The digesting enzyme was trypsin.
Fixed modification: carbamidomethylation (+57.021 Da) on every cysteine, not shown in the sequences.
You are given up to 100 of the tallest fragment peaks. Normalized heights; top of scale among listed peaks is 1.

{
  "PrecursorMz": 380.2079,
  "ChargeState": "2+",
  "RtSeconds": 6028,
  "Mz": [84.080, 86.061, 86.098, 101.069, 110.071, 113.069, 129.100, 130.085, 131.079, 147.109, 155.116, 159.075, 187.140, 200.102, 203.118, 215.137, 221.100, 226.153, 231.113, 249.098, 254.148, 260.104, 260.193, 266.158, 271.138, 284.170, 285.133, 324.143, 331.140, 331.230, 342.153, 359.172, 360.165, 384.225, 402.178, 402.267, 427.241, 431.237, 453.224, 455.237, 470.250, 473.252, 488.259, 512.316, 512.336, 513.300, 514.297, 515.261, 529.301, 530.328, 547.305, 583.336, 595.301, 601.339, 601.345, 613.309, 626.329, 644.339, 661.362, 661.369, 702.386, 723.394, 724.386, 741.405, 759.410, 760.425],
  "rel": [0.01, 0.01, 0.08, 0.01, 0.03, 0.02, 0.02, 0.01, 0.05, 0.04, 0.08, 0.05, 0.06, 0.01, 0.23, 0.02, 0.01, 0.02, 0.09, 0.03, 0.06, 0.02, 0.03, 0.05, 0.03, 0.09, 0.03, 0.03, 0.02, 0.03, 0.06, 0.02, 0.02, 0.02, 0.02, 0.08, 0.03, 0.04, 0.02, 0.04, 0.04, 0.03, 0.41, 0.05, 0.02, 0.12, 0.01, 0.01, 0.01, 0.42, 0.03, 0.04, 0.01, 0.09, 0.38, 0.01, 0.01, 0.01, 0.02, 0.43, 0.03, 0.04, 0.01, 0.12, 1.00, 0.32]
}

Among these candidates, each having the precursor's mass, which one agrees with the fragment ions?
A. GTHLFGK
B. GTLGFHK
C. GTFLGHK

B

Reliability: 99%
Marked peaks: 84.080 is imm. K-NH3; 86.098 is imm. L/I; 110.071 is imm. H; 129.100 is y1-H2O+; 130.085 is y1-NH3+; 131.079 is a2+; 147.109 is y1+; 159.075 is b2+; 254.148 is b3-H2O+; 266.158 is y2-H2O+; 284.170 is y2+; 342.153 is internal GFH; 431.237 is y3+; 455.237 is internal LGFH; 470.250 is y4-H2O+; 488.259 is y4+; 595.301 is b6-H2O+; 601.345 is y5+; 613.309 is b6+; 702.386 is y6+; 759.410 is precursor+
Likely interfering peptide: VMQAALK, charge 2, m/z 380.72; its peaks: 231.113 is b2+; 260.193 is y2+; 331.230 is y3+; 359.172 is b3+; 402.267 is y4+; 530.328 is y5+; 661.362 is y6+